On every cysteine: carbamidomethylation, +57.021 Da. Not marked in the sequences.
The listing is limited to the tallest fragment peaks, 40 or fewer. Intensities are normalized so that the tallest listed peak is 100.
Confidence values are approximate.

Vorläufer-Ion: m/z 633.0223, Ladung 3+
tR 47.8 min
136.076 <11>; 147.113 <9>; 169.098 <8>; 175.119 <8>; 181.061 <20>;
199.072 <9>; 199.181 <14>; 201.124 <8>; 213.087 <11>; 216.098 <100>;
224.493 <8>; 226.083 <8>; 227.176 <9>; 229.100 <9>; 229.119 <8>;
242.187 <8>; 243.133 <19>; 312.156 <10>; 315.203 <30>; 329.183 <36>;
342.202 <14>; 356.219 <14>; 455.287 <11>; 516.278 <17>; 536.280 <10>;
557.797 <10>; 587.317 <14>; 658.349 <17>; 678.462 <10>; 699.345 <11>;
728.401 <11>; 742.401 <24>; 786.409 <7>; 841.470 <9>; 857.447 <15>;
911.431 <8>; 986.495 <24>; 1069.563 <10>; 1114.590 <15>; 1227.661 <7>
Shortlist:
1. SQLIEVIKEAQAAGGSPAK, 99%
PTMs: none
Intensity explained: 75%
Bond coverage: 13 of 18
Measured neutral mass: 1896.045 Da
Order not shown by the fragments: S1-Q2, E5-V6, G14-S16, P17-A18
Matched peaks: {"147.113": "y1", "169.098": "internal PA", "199.072": "b2-NH3", "199.181": "internal LI-CO", "201.124": "y2-NH3", "216.098": "b2", "227.176": "internal LI", "229.119": "internal EV", "242.187": "internal IK", "243.133": "internal IE", "312.156": "b3-NH3", "315.203": "y3", "329.183": "b3", "342.202": "internal IEV", "356.219": "internal LIE", "455.287": "internal LIEV", "516.278": "y6", "557.797": "y12^2", "587.317": "y7", "658.349": "y8", "728.401": "y15^2", "786.409": "y9", "841.470": "y17^2", "857.447": "y10", "986.495": "y11", "1114.590": "y12", "1227.661": "y13"}

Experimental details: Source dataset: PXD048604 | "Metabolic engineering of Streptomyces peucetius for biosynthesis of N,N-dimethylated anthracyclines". The sample was sourced from Streptomyces peucetius subsp. caesius. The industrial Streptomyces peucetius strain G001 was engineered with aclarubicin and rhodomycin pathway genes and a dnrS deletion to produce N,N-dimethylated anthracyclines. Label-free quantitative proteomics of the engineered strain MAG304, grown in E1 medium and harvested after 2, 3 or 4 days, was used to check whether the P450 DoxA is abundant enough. Proteolytic enzyme: trypsin. Instrument and fragmentation method: Q Exactive HF, HCD.